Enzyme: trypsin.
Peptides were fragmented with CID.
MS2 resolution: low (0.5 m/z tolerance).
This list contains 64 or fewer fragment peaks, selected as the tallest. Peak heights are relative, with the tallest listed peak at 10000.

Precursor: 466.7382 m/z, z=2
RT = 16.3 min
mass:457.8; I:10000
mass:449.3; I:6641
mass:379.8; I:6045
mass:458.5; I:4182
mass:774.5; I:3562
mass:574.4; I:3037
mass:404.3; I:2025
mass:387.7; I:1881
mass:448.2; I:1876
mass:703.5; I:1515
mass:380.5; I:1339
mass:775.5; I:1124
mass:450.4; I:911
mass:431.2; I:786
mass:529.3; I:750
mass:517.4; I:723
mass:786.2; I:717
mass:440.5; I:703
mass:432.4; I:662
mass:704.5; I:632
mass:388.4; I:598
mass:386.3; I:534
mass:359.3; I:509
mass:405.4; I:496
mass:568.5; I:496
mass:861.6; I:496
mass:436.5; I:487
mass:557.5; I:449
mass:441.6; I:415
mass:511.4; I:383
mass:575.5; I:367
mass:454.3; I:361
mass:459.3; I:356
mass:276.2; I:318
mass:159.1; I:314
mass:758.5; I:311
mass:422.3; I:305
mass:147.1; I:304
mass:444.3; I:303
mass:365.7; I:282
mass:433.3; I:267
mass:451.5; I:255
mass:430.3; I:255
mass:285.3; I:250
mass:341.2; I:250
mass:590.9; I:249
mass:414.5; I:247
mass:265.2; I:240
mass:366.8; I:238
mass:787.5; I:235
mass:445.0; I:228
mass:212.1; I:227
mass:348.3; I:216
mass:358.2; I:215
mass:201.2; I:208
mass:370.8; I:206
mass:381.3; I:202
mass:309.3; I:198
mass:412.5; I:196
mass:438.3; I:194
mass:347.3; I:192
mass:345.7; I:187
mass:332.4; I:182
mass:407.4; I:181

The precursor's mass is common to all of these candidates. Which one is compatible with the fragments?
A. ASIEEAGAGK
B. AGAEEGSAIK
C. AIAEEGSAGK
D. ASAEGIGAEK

It is D, ASAEGIGAEK. Matched b and y ions by option: 8 for A, 6 for B, 4 for C and 15 for D.

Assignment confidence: firm
Interpreted peaks: 147.1 y1+ | 159.1 b2+ | 212.1 b3-H2O+ | 276.2 y2+ | 341.2 b4-H2O+ | 347.3 y3+ | 359.3 b4+ | 386.3 y4-H2O+ | 387.7 y8++ | 404.3 y4+ | 405.4 y4+ isotope | 431.2 y9++ | 457.8 p-H2O++ | 517.4 y5+ | 529.3 b6+ | 574.4 y6+ | 575.5 y6+ isotope | 703.5 y7+ | 704.5 y7+ isotope | 758.5 a9+ | 774.5 y8+ | 775.5 y8+ isotope